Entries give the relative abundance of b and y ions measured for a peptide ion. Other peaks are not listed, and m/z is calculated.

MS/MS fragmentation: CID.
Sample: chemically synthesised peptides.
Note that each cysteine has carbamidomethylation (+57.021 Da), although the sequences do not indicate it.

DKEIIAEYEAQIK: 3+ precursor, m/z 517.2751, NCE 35
751.398 [999] [y6] 588.335 [906] [y5] 459.293 [846] [y4] 599.340 [780] [b5] 702.356 [734] [b12²⁺]
376.203 [698] [y6²⁺] 799.420 [687] [b7] 400.213 [638] [b7²⁺] 476.243 [491] [y8²⁺] 670.377 [453] [b6]
481.745 [450] [b8²⁺] 486.256 [325] [b4] 589.327 [321] [y10²⁺] 645.814 [298] [b11²⁺] 440.724 [280] [y7²⁺]
546.266 [275] [b9²⁺] 880.441 [232] [y7] 388.255 [221] [y3] 335.692 [193] [b6²⁺] 581.785 [191] [b10²⁺]
532.785 [179] [y9²⁺] 260.197 [151] [y2] 951.478 [78] [y8] 962.483 [65] [b8] 300.174 [51] [b5²⁺]
244.129 [45] [b2] 653.848 [40] [y11²⁺] 147.113 [25] [y1] 373.172 [24] [b3] 1290.621 [23] [b11]
1177.646 [18] [y10] 1091.526 [8] [b9] 187.090 [4] [b3²⁺] 1162.563 [4] [b10] 230.150 [1] [y4²⁺]

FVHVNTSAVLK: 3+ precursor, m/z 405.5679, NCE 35
430.302 [999] [y4] 384.203 [849] [b3] 393.201 [527] [b7²⁺] 517.334 [435] [y5] 359.265 [338] [y3]
484.780 [326] [y9²⁺] 349.685 [229] [b6²⁺] 534.795 [225] [b10²⁺] 534.314 [225] [y10²⁺] 299.161 [154] [b5²⁺]
618.382 [147] [y6] 597.314 [139] [b5] 698.362 [121] [b6] 260.197 [121] [y2] 483.271 [110] [b4]
366.716 [100] [y7²⁺] 309.695 [89] [y6²⁺] 247.144 [76] [b2] 147.113 [69] [y1] 259.171 [61] [y5²⁺]
428.719 [56] [b8²⁺] 215.655 [55] [y4²⁺] 856.431 [36] [b8] 478.253 [35] [b9²⁺] 416.250 [29] [y8²⁺]
785.394 [29] [b7] 732.425 [24] [y7] 242.139 [23] [b4²⁺] 955.500 [22] [b9] 180.136 [16] [y3²⁺]
831.493 [6] [y8]

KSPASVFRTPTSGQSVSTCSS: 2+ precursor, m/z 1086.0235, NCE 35
978.460 [999] [y19²⁺] 1033.502 [854] [b20²⁺] 1197.505 [647] [y12] 1021.976 [596] [y20²⁺] 815.931 [528] [b16²⁺]
974.542 [524] [b9] 1630.855 [448] [b16] 1601.722 [448] [y15] 873.494 [446] [b8] 1454.654 [377] [y14]
1444.754 [377] [b14] 1298.553 [300] [y13] 989.986 [286] [b19²⁺] 909.971 [267] [b18²⁺] 1316.696 [255] [b13]
859.447 [250] [b17²⁺] 850.899 [186] [y16²⁺] 999.405 [179] [y10] 1955.913 [170] [y19] 1172.642 [158] [b11]
1700.791 [157] [y16] 1787.823 [146] [y17] 766.397 [130] [b15²⁺] 912.373 [128] [y9] 1259.674 [124] [b12]
640.261 [120] [y6] 717.393 [112] [b7] 353.113 [103] [y3] 727.293 [99] [y7] 541.192 [96] [y5]
855.351 [90] [y8] 570.325 [80] [b6] 894.415 [74] [y17²⁺] 1531.786 [74] [b15] 454.160 [66] [y4]
471.256 [54] [b5] 929.934 [40] [y18²⁺] 630.341 [36] [b12²⁺] 1071.595 [32] [b10] 1717.887 [24] [b17]
1100.452 [23] [y11] 1858.860 [22] [y18] 1818.934 [16] [b18] 313.187 [11] [b3] 384.224 [9] [b4]
536.301 [6] [b10²⁺] 586.825 [5] [b11²⁺]

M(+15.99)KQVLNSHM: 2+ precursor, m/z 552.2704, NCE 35
477.745 [999] [b8²⁺] 700.345 [396] [y6] 828.403 [383] [y7] 478.753 [339] [y8²⁺] 601.276 [338] [y5]
488.192 [329] [y4] 503.265 [281] [b4] 616.349 [221] [b5] 276.138 [202] [b2] 404.196 [180] [b3]
374.149 [165] [y3] 287.117 [110] [y2] 956.498 [105] [y8] 730.392 [102] [b6] 817.424 [75] [b7]
409.215 [60] [b7²⁺] 954.483 [34] [b8] 301.142 [12] [y5²⁺] 252.136 [3] [b4²⁺]

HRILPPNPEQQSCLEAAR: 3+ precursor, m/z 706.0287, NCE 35
798.875 [999] [y14²⁺] 520.335 [673] [b4] 644.801 [615] [y11²⁺] 828.484 [463] [b7] 655.852 [267] [b11²⁺]
806.383 [219] [y7] 527.793 [201] [b9²⁺] 591.823 [182] [b10²⁺] 1062.500 [179] [y9] 900.446 [128] [b15²⁺]
934.441 [127] [y8] 935.965 [94] [b16²⁺] 414.746 [93] [b7²⁺] 719.350 [90] [y6] 463.272 [58] [b8²⁺]
559.320 [56] [y5] 1054.579 [53] [b9] 1288.595 [51] [y11] 617.388 [50] [b5] 446.236 [49] [y4]
309.198 [48] [b5²⁺] 779.383 [45] [b13²⁺] 971.484 [43] [b17²⁺] 699.368 [40] [b12²⁺] 317.193 [36] [y3]
750.349 [34] [y13²⁺] 531.753 [30] [y9²⁺] 855.417 [28] [y15²⁺] 294.167 [26] [b2] 357.724 [25] [b6²⁺]
407.251 [22] [b3] 1191.542 [20] [y10] 1182.638 [20] [b10] 246.156 [14] [y2] 990.010 [12] [y17²⁺]
596.275 [9] [y10²⁺] 467.724 [8] [y8²⁺] 1402.638 [7] [y12] 360.179 [2] [y6²⁺] 925.537 [2] [b8]
280.164 [1] [y5²⁺] 1397.728 [1] [b12] 1499.691 [1] [y13] 204.129 [1] [b3²⁺]

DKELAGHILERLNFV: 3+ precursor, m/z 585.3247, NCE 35
818.944 [999] [b14²⁺] 890.509 [914] [y7] 755.922 [911] [y13²⁺] 376.190 [446] [b7²⁺] 745.410 [430] [b13²⁺]
691.401 [427] [y12²⁺] 777.425 [397] [y6] 751.373 [382] [b7] 432.732 [356] [b8²⁺] 634.859 [308] [y11²⁺]
1003.594 [263] [y8] 819.970 [235] [y14²⁺] 688.388 [183] [b12²⁺] 599.341 [142] [y10²⁺] 489.274 [128] [b9²⁺]
373.172 [128] [b3] 631.846 [108] [b11²⁺] 648.383 [106] [y5] 557.293 [103] [b5] 265.155 [100] [y2]
486.256 [95] [b4] 244.129 [91] [b2] 492.282 [81] [y4] 570.830 [81] [y9²⁺] 614.314 [68] [b6]
379.198 [60] [y3] 553.796 [57] [b10²⁺] 502.300 [46] [y8²⁺] 864.457 [45] [b8] 445.758 [12] [y7²⁺]
389.216 [11] [y6²⁺] 1197.674 [6] [y10] 1140.652 [6] [y9] 1106.584 [4] [b10] 1268.711 [4] [y11]
977.541 [4] [b9] 279.150 [2] [b5²⁺] 187.090 [2] [b3²⁺] 1262.685 [1] [b11] 1381.795 [1] [y12]

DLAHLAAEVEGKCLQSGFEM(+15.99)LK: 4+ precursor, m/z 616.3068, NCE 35
525.267 [999] [b10²⁺] 771.868 [936] [y13²⁺] 545.943 [869] [b15³⁺] 821.402 [860] [y14²⁺] 821.415 [860] [b8]
827.397 [859] [y7] 460.745 [812] [b9²⁺] 574.954 [632] [b16³⁺] 740.365 [500] [y6] 707.347 [478] [y12²⁺]
754.382 [475] [b14²⁺] 772.705 [366] [b21³⁺] 683.343 [323] [y5] 547.937 [316] [y14³⁺] 414.202 [314] [y7²⁺]
411.211 [272] [b8²⁺] 536.275 [256] [y4] 890.438 [247] [b17²⁺] 920.484 [173] [b9] 503.257 [159] [b14³⁺]
921.442 [151] [y16²⁺] 692.373 [140] [b7] 861.928 [136] [b16²⁺] 342.175 [115] [y5²⁺] 745.370 [112] [y20³⁺]
514.915 [98] [y13³⁺] 370.686 [88] [y6²⁺] 553.777 [81] [b11²⁺] 229.118 [81] [b2] 407.232 [81] [y3]
412.219 [58] [b12³⁺] 735.010 [56] [b20³⁺] 678.836 [52] [y11²⁺] 590.952 [51] [y15³⁺] 621.336 [47] [b6]
346.690 [44] [b7²⁺] 593.961 [35] [b17³⁺] 955.455 [34] [y8] 550.298 [31] [b5] 465.563 [28] [b13³⁺]
721.691 [27] [y19³⁺] 534.773 [26] [y9²⁺] 311.171 [18] [b6²⁺] 260.197 [15] [y2] 300.155 [13] [b3]
1106.548 [10] [b11] 1117.551 [4] [y20²⁺] 638.310 [4] [y17³⁺] 783.064 [4] [y21³⁺] 1028.494 [3] [b19²⁺]
963.973 [3] [b18²⁺] 1234.643 [3] [b12] 204.120 [1] [y3²⁺] 1507.757 [1] [b14]

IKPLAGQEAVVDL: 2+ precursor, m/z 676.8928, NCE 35
611.346 [999] [b12²⁺] 1111.599 [651] [y11] 1007.588 [590] [b10] 1106.657 [397] [b11] 553.832 [165] [b11²⁺]
504.298 [123] [b10²⁺] 908.520 [120] [b9] 247.129 [117] [y2] 242.186 [117] [b2] 346.197 [106] [y3]
830.425 [69] [y8] 837.483 [68] [b8] 523.360 [59] [b5] 620.351 [59] [y12²⁺] 901.463 [55] [y9]
708.440 [53] [b7] 645.345 [46] [y6] 445.266 [26] [y4] 516.303 [21] [y5] 452.323 [19] [b4]
1221.684 [19] [b12] 339.239 [15] [b3] 580.382 [14] [b6] 454.764 [12] [b9²⁺] 773.404 [7] [y7]
1014.547 [5] [y10] 1239.694 [4] [y12] 419.245 [1] [b8²⁺]

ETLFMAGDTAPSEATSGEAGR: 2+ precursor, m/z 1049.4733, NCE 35
1061.486 [999] [y11] 1405.619 [262] [y15] 1132.523 [260] [y12] 1037.461 [166] [b10] 1476.656 [156] [y16]
1233.571 [145] [y13] 966.424 [89] [b9] 748.358 [87] [y8] 877.401 [79] [y9] 877.886 [79] [y18²⁺]
1348.598 [73] [y14] 677.321 [70] [y7] 1607.697 [67] [y17] 576.274 [60] [y6] 865.376 [44] [b8]
693.328 [43] [b6] 934.428 [37] [y19²⁺] 489.242 [27] [y5] 964.433 [26] [y10] 1350.588 [25] [b13]
1421.625 [23] [b14] 1795.769 [22] [b18] 1522.673 [22] [b15] 1866.806 [22] [b19] 804.352 [20] [y17²⁺]
622.291 [18] [b5] 750.349 [17] [b7] 491.250 [14] [b4] 1609.705 [13] [b16] 303.178 [12] [y3]
1134.514 [10] [b11] 344.182 [9] [b3] 1923.828 [9] [b20] 432.220 [8] [y4] 1867.849 [7] [y19]
1221.546 [7] [b12] 1754.765 [5] [y18] 738.832 [4] [y16²⁺] 531.247 [4] [y11²⁺] 1666.726 [3] [b17]
617.289 [3] [y13²⁺] 566.765 [1] [y12²⁺] 703.313 [1] [y15²⁺]

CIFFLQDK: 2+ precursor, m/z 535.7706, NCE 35
797.419 [999] [y6] 650.351 [248] [y5] 274.122 [247] [b2] 503.282 [133] [y4] 421.190 [113] [b3]
399.213 [72] [y6²⁺] 390.198 [65] [y3] 681.343 [45] [b5] 568.259 [43] [b4] 262.140 [38] [y2]
809.401 [34] [b6] 924.428 [32] [b7] 910.503 [10] [y7] 252.145 [3] [y4²⁺]